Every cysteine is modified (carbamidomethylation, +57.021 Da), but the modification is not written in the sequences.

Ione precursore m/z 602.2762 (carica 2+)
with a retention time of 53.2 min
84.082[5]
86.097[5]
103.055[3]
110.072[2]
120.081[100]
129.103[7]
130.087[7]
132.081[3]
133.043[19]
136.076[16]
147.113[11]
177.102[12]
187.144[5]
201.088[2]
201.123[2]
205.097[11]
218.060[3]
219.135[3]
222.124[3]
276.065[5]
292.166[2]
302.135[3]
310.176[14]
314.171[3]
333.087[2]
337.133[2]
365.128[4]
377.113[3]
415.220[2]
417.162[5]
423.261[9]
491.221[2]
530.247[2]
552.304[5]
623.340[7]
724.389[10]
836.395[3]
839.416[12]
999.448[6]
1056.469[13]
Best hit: FGCDTAELYK
Reliability: 90%
Runners-up: none close
Modified residues: only the fixed ones; Precursor error: +8.4 ppm; Explained intensity: 92%; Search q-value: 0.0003; Cleavage: one end was not made by the enzyme
Annotation:
mz,ion
147.113,y1
310.176,y2
423.261,y3
552.304,y4
623.340,y5
724.389,y6
839.416,y7
999.448,y8
1056.469,y9
205.097,b2
365.128,b3
129.103,y1-H2O
130.087,y1-NH3
292.166,y2-H2O
491.221,y8-H2O++
177.102,a2
337.133,a3
201.088,int(AE)
218.060,int(GC)
276.065,int(CD)
302.135,int(TAE)
314.171,int(AEL)
333.087,int(GCD)
377.113,int(CDT)
415.220,int(TAEL)
417.162,int(DTAE)
84.082,imm. K-NH3
86.097,imm. L/I
120.081,imm. F
133.043,imm. C(cam)
136.076,imm. Y

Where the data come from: This one is from Drosophila melanogaster. Dissected flight muscle (30 flies per sample) processed with iST kit (trypsin); peptides separated on 25 cm C18 nanoLC column, 100 min gradient; Q Exactive HF, data-dependent top-10 acquisition, label-free. Experimental condition: material: flight muscle. Proteins were digested with trypsin. MS2 spectra: HCD, acquired on Q Exactive HF.